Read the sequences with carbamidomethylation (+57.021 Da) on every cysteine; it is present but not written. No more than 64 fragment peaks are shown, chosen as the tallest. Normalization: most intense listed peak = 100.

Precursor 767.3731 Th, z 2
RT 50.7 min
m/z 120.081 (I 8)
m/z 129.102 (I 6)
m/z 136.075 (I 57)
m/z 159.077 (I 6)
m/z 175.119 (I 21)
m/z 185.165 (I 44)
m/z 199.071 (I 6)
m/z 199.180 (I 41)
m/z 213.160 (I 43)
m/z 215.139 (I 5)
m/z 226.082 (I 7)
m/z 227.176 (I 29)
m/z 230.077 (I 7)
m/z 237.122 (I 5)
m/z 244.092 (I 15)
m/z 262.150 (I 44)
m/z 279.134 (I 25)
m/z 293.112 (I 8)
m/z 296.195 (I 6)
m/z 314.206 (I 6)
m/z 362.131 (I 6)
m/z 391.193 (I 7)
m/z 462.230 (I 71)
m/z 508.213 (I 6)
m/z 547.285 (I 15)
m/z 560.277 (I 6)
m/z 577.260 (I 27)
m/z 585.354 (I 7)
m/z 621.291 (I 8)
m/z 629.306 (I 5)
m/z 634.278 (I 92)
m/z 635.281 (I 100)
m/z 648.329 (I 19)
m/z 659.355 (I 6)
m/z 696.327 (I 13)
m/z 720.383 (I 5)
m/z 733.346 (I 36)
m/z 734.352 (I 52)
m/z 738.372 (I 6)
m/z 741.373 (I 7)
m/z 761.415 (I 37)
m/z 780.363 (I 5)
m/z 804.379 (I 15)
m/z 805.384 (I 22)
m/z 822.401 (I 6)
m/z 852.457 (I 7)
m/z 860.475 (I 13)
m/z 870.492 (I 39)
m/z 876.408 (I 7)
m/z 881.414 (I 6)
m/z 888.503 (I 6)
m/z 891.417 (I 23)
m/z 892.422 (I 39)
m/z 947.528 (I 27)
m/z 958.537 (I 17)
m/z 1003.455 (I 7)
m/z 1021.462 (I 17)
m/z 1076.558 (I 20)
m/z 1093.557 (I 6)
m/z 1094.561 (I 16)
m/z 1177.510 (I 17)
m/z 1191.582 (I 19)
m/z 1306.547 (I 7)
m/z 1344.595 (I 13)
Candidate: GGDLDESVLTTAAER (0.90)
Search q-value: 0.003
Measured neutral mass: 1532.732 Da
Residues the ladder does not order: G1-D3, T11-E14
Explained peaks:
y1: 175.12
y5: 547.29
y6: 648.33
y7: 761.42
y8: 860.48
y9: 947.53
y10: 1076.56
y11: 1191.58
b3: 230.08

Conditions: Digestion: trypsin. Measured on Q Exactive (HCD).